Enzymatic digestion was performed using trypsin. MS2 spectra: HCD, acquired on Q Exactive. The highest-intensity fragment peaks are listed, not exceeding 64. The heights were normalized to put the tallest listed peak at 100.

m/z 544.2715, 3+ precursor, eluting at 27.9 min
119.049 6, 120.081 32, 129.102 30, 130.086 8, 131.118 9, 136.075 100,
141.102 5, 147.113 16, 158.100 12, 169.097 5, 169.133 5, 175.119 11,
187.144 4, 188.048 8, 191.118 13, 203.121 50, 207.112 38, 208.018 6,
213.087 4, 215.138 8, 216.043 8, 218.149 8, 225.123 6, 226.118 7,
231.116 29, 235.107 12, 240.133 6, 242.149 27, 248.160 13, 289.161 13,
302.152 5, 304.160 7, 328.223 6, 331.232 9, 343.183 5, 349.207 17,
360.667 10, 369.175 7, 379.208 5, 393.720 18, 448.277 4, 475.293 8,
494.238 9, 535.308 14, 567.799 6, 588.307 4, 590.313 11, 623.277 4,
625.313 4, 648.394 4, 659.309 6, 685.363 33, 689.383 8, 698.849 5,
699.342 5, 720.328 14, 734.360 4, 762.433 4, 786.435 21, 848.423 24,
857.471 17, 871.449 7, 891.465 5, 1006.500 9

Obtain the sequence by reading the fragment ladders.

The precursor ion (m/z 544.2715, charge 3+) has a neutral mass of 1629.793 Da.

y-ion ladder, read starting at the C-terminus, from H2O plus a proton (19.018):
y1 147.113: +128.095 = K
y2 248.160: +101.047 = T
y3 349.207: +101.047 = T
y4 448.277: +99.070 = V
y5 535.308: +87.031 = S
y6 648.394: +113.086 = L/I
y7 762.433: +114.039 = N
y8 891.465: +129.032 = E
y9 1006.500: +115.035 = D
The last y ion falls 624.30 short of MH+, which corresponds to a gap, left open

These singly charged ions give only part of the sequence: <624.30>DENLSVTTK. Read L as L or I.

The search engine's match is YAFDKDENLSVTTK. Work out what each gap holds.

624.30 = YAFDK (calculated 624.291)
Total: 1629.789 Da calculated, 1629.793 Da from the precursor.

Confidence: 99%
Identified fragments:
  120.081 Imm-F
  129.102 y1-H2O
  130.086 y1-NH3
  136.075 Imm-Y
  147.113 y1
  207.112 a2
  235.107 b2
  248.160 y2
  349.207 y3
  448.277 y4
  535.308 y5
  567.799 y10++
  625.313 y11++
  648.394 y6
  698.849 y12++
  734.360 y13++
  762.433 y7
  891.465 y8
  1006.500 y9